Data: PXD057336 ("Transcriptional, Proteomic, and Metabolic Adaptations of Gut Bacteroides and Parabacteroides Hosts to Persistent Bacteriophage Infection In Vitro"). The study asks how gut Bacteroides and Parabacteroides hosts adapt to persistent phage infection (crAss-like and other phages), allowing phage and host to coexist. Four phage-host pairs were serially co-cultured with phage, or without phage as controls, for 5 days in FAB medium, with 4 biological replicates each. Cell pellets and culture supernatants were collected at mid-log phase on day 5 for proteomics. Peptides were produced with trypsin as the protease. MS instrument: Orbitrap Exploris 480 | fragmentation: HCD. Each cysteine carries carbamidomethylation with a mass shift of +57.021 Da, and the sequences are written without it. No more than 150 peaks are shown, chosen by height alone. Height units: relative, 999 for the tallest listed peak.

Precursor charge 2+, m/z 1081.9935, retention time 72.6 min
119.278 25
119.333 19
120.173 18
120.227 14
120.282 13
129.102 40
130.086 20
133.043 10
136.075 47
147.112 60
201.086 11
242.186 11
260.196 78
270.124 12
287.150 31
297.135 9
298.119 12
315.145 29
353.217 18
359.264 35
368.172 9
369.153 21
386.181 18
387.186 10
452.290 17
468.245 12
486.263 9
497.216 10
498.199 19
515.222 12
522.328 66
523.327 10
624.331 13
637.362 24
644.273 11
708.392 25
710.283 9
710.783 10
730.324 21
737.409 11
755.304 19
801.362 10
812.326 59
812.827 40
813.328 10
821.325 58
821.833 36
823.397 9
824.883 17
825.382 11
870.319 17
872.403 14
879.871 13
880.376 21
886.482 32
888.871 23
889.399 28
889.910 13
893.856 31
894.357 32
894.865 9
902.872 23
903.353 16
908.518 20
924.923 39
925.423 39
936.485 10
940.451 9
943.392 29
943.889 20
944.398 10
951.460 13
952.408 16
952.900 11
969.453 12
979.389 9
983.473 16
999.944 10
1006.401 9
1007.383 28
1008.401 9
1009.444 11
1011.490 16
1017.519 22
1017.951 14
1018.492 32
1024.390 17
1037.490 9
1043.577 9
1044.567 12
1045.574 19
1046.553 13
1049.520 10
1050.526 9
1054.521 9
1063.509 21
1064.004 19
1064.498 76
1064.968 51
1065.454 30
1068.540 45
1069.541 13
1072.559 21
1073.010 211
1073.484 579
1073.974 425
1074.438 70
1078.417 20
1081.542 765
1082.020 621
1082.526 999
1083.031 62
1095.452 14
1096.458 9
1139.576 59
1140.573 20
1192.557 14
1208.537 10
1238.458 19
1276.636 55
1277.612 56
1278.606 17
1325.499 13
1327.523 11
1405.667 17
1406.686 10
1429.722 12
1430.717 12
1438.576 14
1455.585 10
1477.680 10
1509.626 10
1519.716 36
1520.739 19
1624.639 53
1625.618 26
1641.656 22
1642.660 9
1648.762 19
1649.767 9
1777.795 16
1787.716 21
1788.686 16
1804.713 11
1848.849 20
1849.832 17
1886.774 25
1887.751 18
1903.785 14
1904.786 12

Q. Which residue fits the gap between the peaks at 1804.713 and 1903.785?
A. The spacing comes out at 99.072. That corresponds to valine (V), residue mass 99.068.

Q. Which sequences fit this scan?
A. QWAEENEHACSLADYVIK
Certainty: 0.99

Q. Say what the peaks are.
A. parent-NH3++ at 1073.484, y2+ at 260.196, y4+ at 522.328, y1+ at 147.112, b14-H2O++ at 812.326, y10+ at 1139.576, b14++ at 821.325, y11+ at 1276.636, b14-NH3+ at 1624.639, imm(Y) at 136.075, y9+ at 1068.540, b14-H2O++ isotope at 812.827, y1-H2O+ at 129.102, y16++ isotope at 925.423, y16++ at 924.923, b14++ isotope at 821.833, y13+ at 1519.716, y3+ at 359.264, b15-H2O++ isotope at 894.357, a2+ at 287.150, b15-H2O++ at 893.856, b16-H2O++ at 943.392, b2+ at 315.145, b8-NH3+ at 1007.383, y15++ at 889.399, y6+ at 708.392, b16-NH3+ at 1886.774, y5+ at 637.362, b15++ at 902.872, b14+ at 1641.656, b15-NH3+ at 1787.716, b3-NH3+ at 369.153, y16+ at 1848.849, y10+ isotope at 1140.573, b16-H2O++ isotope at 943.889, b9-NH3+ at 1078.417, y8+ at 908.518, y1-NH3+ at 130.086, b13-NH3++ at 755.304, b4-NH3+ at 498.199, b10-NH3+ at 1238.458, y14+ at 1648.762, b3+ at 386.181, y12+ at 1405.667, b7-NH3+ at 870.319, y14++ at 824.883, y15+ at 1777.795, b16++ at 952.408, y17++ at 1017.951, b12-NH3+ at 1438.576, b9+ at 1095.452, b16+ at 1903.785, y9+ isotope at 1069.541, b11-NH3+ at 1325.499, b16+ isotope at 1904.786, b2-NH3+ at 298.119, b4+ at 515.222, b5+ at 644.273, b15+ at 1804.713, y2-H2O+ at 242.186, y14++ isotope at 825.382, internal-AE at 201.086, y17-NH3++ at 1009.444, y4+ isotope at 523.327, b17-H2O++ at 999.944, b16-H2O++ 2nd isotope at 944.398, b14-H2O++ 2nd isotope at 813.328, imm(C(cam)) at 133.043, internal-SLAD at 387.186, b12+ at 1455.585, b4-H2O+ at 497.216, b13-NH3+ at 1509.626, b15-H2O++ 2nd isotope at 894.865, y14+ isotope at 1649.767, b8-H2O+ at 1006.401, b3-H2O+ at 368.172, b9+ isotope at 1096.458, b14+ isotope at 1642.660, b2-H2O+ at 297.135

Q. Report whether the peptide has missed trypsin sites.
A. No missed sites.